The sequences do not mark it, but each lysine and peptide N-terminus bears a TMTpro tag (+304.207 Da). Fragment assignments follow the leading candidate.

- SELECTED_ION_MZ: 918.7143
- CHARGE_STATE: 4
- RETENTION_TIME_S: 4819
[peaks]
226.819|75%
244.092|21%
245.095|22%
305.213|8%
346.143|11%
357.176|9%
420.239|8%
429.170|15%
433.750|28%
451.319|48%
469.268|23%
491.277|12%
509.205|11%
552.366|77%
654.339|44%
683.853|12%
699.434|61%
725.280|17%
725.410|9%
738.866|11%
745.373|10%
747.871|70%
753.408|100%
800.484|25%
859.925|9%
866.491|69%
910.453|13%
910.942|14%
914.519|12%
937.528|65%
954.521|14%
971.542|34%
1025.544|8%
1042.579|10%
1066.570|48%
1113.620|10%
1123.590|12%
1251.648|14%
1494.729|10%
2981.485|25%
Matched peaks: 451.319 (y1 +K), 552.366 (y2 +T), 699.434 (y3 +F), 800.484 (y4 +T), 914.519 (y5 +N), 971.542 (y6 +G), 1042.579 (y7 +A), 1113.620 (y8 +A), 420.239 (b1 +D), 491.277 (b2 +A), 654.339 (b3 +Y), 753.408 (b4 +V), 866.491 (b5 +L), 937.528 (b6 +A), 1066.570 (b7 +E), 1123.590 (b8 +G), 1251.648 (b9 +Q), 1494.729 (b11 +NE), 954.521 (y6-NH3), 910.942 (y14-NH3^2+), 725.410 (a4), 244.092 (internal NE), 245.095 (internal PM[+15.9949]), 346.143 (internal PM[+15.9949]T), 357.176 (internal NEL), 429.170 (internal EGQN), 509.205 (internal PM[+15.9949]TY), 725.280 (internal PM[+15.9949]TYTD), 305.213 (intact tag)
Possible identities: {"DAYVLAEGQNELQVPM[+15.9949]TYTDAAGNTFTK": "confident, 99%"}
Formula: C149[13C]14H253N35[15N]4O54S | Share of listed intensity explained: 74% | Order not shown by the fragments: N10-E11, L12-D20

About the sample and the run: Proteins were digested with trypsin. Instrument used: Orbitrap Fusion Lumos.